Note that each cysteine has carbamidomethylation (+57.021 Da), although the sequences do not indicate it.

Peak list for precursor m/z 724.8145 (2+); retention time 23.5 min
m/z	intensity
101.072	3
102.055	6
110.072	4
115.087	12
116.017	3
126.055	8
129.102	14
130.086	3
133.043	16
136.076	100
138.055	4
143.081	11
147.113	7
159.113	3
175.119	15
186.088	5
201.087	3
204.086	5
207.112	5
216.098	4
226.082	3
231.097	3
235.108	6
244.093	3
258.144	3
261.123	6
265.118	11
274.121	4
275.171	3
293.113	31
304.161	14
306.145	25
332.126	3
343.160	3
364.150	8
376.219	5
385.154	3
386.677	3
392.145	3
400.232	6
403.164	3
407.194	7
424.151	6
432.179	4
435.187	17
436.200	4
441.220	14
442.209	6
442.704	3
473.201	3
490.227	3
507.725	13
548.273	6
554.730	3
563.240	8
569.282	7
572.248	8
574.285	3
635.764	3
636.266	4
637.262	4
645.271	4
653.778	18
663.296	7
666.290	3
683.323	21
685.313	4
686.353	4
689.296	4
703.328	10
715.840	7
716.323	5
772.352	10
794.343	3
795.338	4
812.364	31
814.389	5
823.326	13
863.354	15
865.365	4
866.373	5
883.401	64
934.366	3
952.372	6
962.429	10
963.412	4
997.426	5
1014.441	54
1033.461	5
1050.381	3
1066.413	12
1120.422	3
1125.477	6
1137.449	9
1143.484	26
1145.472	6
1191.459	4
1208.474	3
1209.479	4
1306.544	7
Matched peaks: 175.119 -> y1; 304.161 -> y2; 441.220 -> y3; 569.282 -> y4; 683.323 -> y5; 812.364 -> y6; 883.401 -> y7; 442.209 -> y7^2; 1014.441 -> y8; 507.725 -> y8^2; 1143.484 -> y9; 572.248 -> y9^2; 1306.544 -> y10; 653.778 -> y10^2; 689.296 -> y11^2; 143.081 -> b2; 306.145 -> b3; 435.187 -> b4; 637.262 -> b6; 1145.472 -> b10; 666.290 -> y5-NH3; 795.338 -> y6-NH3; 866.373 -> y7-NH3; 1125.477 -> y9-H2O; 563.240 -> y9-H2O^2; 645.271 -> y10-NH3^2; 115.087 -> a2; 407.194 -> a4; 201.087 -> int. AE; 207.112 -> int. AY-CO; 216.098 -> int. EN-CO; 226.082 -> int. EN-H2O; 235.108 -> int. AY; 244.093 -> int. EN; 265.118 -> int. YE-CO; 293.113 -> int. YE; 332.126 -> int. EMA; 364.150 -> int. AYE; 424.151 -> int. YEM; 101.072 -> Imm-Q; 102.055 -> Imm-E; 110.072 -> Imm-H; 136.076 -> Imm-Y
Suggested sequence: AAYEMAENQHER
Confidence: secure, 99%
Modifications: none; Monoisotopic mass: 1447.6150 Da; Mass error: -0.4 ppm; Matched intensity: 67%; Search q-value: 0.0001; Residues whose order the peaks leave open: none

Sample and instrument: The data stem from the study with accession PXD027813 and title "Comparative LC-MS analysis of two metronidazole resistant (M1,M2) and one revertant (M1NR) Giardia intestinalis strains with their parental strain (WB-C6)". This sample is of Giardia lamblia ATCC 50803 origin. Digestion: trypsin. MS/MS on Q Exactive Plus, fragmentation by HCD.